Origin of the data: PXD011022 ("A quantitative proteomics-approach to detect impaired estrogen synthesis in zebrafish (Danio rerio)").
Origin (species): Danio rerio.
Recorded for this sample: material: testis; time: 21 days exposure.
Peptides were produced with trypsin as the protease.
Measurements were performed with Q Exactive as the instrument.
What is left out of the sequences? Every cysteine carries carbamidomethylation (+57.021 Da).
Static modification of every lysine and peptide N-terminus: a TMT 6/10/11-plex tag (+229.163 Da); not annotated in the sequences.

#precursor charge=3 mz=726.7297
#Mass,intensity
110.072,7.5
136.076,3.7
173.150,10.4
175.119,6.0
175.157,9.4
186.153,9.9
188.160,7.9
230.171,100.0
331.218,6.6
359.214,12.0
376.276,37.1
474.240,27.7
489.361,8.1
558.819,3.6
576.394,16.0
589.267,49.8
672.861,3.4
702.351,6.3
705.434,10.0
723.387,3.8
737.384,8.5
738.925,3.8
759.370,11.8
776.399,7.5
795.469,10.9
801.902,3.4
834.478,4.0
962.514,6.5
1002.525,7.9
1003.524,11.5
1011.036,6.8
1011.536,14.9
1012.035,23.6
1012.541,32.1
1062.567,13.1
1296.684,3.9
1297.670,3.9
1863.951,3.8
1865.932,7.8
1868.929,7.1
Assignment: EDDLGKGGNEESLK
ID confidence: high
Other possibilities: none
PTMs: only the fixed ones
Molecular formula: C84[13C]12H159N20[15N]3O33
Precursor mass error: -5.1 ppm
Explained intensity: 63%
Bond coverage: 11 of 13
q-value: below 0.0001
Protein: Superoxide dismutase [Cu-Zn] (sod1, O73872)
Precursor neutral mass: 2177.167 Da
Stretches of unproven order: G7-N9
Matched peaks: whole tag at 230.171; a1 at 331.218; b1 at 359.214; y1 at 376.276; b2 at 474.240; y2 at 489.361; b6^2+ at 558.819; y3 at 576.394; b3 at 589.267; b9^2+ at 672.861; b4 at 702.351; y4 at 705.434; b10^2+ at 737.384; y10^2+ at 738.925; b5 at 759.370; y11^2+ at 795.469; b11^2+ at 801.902; y5 at 834.478; y8 at 1062.567